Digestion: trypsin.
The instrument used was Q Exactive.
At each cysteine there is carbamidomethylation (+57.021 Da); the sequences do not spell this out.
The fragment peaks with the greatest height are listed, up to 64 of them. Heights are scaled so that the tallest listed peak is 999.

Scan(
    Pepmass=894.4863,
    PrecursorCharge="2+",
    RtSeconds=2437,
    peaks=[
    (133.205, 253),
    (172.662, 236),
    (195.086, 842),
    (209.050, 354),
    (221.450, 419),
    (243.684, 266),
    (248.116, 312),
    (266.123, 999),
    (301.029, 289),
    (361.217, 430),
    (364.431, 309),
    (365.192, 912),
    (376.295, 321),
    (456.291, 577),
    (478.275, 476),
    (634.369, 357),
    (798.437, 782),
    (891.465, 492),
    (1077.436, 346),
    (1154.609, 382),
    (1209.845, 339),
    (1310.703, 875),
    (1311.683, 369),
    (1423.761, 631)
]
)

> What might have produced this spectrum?
HGAVLGVQEVPKPDVSR
Match confidence: very high
Alternative assignments: nothing close

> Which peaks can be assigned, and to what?
266.123	b3
365.192	b4
1310.703	y12
195.086	b2
798.437	y7
1423.761	y13
891.465	b9
478.275	b5
361.217	y3
1154.609	y10
634.369	b7
248.116	b3-H2O

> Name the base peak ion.
The ion b3 gives the peak at m/z 266.123; it corresponds to the first 3 residues (HGA), charge 1+.